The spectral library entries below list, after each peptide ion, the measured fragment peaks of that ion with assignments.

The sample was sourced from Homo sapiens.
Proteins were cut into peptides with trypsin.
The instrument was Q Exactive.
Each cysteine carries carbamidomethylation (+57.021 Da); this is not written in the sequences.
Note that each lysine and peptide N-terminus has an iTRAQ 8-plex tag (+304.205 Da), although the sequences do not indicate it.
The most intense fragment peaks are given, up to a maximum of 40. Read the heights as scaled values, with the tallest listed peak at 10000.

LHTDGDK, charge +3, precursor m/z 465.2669
110.072 10000 immonium H | 139.086 947 | 141.093 1331 | 141.103 527 | 143.100 1566 |
145.100 1774 | 145.110 710 | 147.109 1310 | 149.116 569 | 153.108 941 |
157.097 443 | 158.081 565 | 159.104 1317 | 160.088 3169 | 161.111 1182 |
162.094 3816 | 163.098 4604 | 163.111 1357 | 171.077 650 | 175.119 964 |
201.183 3979 | 203.184 1746 | 205.190 1055 | 219.194 1964 | 221.194 933 |
223.200 418 | 226.119 381 | 254.113 367 | 278.181 895 b2++ | 304.226 822 |
305.209 1442 tag ion | 323.220 960 | 390.300 723 a1 | 416.259 395 | 418.293 4797 b1 |
451.315 1637 y1 | 513.314 459 | 570.335 1276 | 623.359 693 y3 | 738.393 472 y4
How sure: very high

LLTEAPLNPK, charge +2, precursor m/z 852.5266
141.093 2596 | 141.103 922 | 143.100 4099 | 145.100 2212 | 145.110 2639 |
147.109 2996 | 159.104 1002 | 160.088 686 | 161.111 1183 | 162.095 652 |
163.098 993 | 163.111 871 | 201.183 7659 | 203.184 3687 | 205.190 680 |
219.193 3825 | 221.194 1957 | 259.094 958 | 284.180 767 | 304.227 1180 |
305.210 3157 tag ion | 325.187 1411 internal-PLN | 390.298 1683 a1 | 404.276 592 | 418.293 10000 b1 |
451.315 2769 y1 | 503.385 726 a2 | 531.378 3505 b2 | 548.368 9364 y2 | 614.416 1277 b3-H2O |
632.426 1080 b3 | 662.412 869 y3 | 743.461 839 b4-H2O | 761.469 3599 b4 | 832.505 3934 b5 |
872.549 2044 y5 | 943.586 646 y6 | 1156.689 1150 b8 | 1399.851 1001 | 1400.819 821
How sure: very high